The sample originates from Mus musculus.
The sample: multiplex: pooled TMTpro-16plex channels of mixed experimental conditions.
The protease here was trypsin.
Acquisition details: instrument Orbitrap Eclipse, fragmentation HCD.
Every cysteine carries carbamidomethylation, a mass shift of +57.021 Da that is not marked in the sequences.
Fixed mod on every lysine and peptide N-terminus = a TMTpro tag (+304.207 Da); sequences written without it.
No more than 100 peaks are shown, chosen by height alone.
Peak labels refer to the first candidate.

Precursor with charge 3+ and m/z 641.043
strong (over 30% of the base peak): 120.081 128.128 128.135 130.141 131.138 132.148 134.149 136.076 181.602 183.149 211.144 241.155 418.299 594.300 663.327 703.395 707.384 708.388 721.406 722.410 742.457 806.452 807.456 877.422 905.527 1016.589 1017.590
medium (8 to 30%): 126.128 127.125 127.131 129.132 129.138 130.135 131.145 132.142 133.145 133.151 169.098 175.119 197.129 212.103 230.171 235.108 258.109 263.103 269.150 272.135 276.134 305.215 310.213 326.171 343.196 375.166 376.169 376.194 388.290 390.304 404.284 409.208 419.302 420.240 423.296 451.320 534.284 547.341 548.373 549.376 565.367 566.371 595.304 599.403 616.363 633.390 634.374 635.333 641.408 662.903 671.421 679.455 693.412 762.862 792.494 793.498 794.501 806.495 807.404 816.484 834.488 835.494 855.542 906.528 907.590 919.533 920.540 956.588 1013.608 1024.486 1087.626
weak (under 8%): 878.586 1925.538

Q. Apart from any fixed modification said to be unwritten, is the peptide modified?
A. No, nothing to report.

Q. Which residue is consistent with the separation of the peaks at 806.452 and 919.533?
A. gap=113.081; residue=leucine or isoleucine (L/I); residue mass=113.084

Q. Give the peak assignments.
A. 120.081 immonium F; 126.128 reporter; 127.125 reporter; 127.131 reporter; 128.128 reporter; 128.135 reporter; 129.132 reporter; 129.138 reporter; 130.135 reporter; 130.141 reporter; 131.138 reporter; 131.145 reporter; 132.142 reporter; 132.148 reporter; 133.145 reporter; 133.151 reporter; 134.149 reporter; 175.119 y1; 272.135 y2-NH3; 305.215 intact tag; 310.213 int. PIV; 376.194 y3; 390.304 a1; 418.299 b1; 419.302 b1 iso1; 423.296 int. PIVI; 547.341 b2; 594.300 y5; 595.304 y5 iso1; 616.363 b3-H2O; 634.374 b3; 693.412 a4; 703.395 b4-H2O; 707.384 y6; 708.388 y6 iso1; 721.406 b4; 722.410 b4 iso1; 806.452 y7; 806.495 a5; 807.456 y7 iso1; 816.484 b5-H2O; 834.488 b5; 835.494 b5 iso1; 905.527 b6; 906.528 b6 iso1; 919.533 y8; 920.540 y8 iso1; 1016.589 y9; 1017.590 y9 iso1; 1087.626 y10

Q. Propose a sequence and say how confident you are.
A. {"LESSIAPIVIFASNR": "99%"}

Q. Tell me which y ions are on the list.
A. y1, y3, y5, y6, y7, y8, y9 and y10.

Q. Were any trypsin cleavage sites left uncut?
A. None.